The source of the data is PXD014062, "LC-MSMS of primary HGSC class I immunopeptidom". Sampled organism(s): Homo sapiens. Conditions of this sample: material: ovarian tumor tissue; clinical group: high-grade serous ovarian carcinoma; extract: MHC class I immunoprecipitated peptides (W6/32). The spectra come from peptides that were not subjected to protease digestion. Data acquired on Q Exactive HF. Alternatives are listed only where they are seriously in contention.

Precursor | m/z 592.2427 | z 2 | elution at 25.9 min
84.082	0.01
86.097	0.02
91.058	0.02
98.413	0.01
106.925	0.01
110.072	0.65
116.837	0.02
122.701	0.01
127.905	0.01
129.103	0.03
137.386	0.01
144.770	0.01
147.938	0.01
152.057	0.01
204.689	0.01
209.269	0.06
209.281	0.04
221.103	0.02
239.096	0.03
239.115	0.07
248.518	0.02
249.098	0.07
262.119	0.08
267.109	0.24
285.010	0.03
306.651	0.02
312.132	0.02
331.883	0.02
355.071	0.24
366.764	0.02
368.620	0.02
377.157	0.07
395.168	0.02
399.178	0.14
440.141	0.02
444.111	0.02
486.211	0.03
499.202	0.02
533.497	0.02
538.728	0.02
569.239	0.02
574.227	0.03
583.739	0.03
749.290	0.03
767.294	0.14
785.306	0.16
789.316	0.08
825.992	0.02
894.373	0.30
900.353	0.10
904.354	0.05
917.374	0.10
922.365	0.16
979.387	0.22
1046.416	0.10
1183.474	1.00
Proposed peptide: HEQSESSHGW
Conf.: almost certain
Chemical formula: C49H66N16O19 | Intensity explained: 79% | Bond coverage: 7 of 9 | Protein: Filaggrin (FLG, P20930) | Neutral mass: 1182.471 Da
Peak annotations: parent at 1183.474; Imm-H at 110.072; a8 at 894.373; b2 at 267.109; b9 at 979.387; b8 at 922.365; b7 at 785.306; y3 at 399.178; b7-H2O at 767.294; y8 at 917.374; y8-NH3 at 900.353; y9 at 1046.416; y7 at 789.316; y2 at 262.119; b2-H2O at 249.098; a2 at 239.115; b3-H2O at 377.157; b8-H2O at 904.354; y4 at 486.211; SSH internal at 312.132; b3 at 395.168